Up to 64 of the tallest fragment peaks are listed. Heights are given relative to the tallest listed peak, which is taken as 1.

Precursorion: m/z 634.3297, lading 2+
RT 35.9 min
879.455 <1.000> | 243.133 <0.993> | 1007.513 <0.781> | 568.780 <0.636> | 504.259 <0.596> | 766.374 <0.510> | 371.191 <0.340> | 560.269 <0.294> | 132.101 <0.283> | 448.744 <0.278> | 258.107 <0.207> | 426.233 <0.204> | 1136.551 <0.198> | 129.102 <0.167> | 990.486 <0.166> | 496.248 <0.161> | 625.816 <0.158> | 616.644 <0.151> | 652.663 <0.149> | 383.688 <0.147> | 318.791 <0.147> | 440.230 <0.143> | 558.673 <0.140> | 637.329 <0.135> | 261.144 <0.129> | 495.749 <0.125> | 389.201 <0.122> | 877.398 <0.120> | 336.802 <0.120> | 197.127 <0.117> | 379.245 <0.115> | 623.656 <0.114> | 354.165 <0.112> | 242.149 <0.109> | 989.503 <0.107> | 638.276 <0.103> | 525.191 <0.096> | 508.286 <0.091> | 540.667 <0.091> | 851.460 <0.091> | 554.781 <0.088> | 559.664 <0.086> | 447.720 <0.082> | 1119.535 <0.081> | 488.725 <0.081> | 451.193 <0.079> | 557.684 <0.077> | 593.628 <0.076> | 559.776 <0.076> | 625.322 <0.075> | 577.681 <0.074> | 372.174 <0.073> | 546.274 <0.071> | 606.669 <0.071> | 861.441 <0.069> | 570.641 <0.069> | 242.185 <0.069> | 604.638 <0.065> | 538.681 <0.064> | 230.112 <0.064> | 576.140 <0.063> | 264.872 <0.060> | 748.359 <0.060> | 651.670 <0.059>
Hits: {"KLHEEEIQEL": "99%"}
Formula: C55H90N14O20 | Monoisotopic mass: 1266.6456 Da | Error: -0.6 ppm | Backbone bonds with an ion: 8 of 9 | Protein: Vimentin (VIM, P08670) | Species: Homo sapiens | Order not fixed by the main ion series: K1-L2
Interpreted peaks: 132.101 y1 | 230.112 int QE-CO | 242.149 int IQ | 242.185 b2 | 243.133 y2-H2O | 258.107 int QE | 261.144 y2 | 371.191 y3-H2O | 372.174 y3-NH3 | 379.245 b3 | 383.688 b6^2 | 389.201 y3 | 440.230 b7^2 | 495.749 b8-NH3^2 | 504.259 b8^2 | 508.286 b4 | 525.191 int HEEE | 559.776 b9-H2O^2 | 560.269 b9-NH3^2 | 568.780 b9^2 | 625.322 precursor-H2O^2 | 625.816 precursor-NH3^2 | 637.329 b5 | 748.359 b6-H2O | 766.374 b6 | 851.460 a7 | 861.441 b7-H2O | 879.455 b7 | 989.503 b8-H2O | 990.486 b8-NH3 | 1007.513 b8 | 1119.535 b9-NH3 | 1136.551 b9

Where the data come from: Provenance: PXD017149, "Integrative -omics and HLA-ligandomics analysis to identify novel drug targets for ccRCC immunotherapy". Taxon: Homo sapiens. Digestion protocol: none (no protease). Instrument: LTQ Orbitrap, HCD.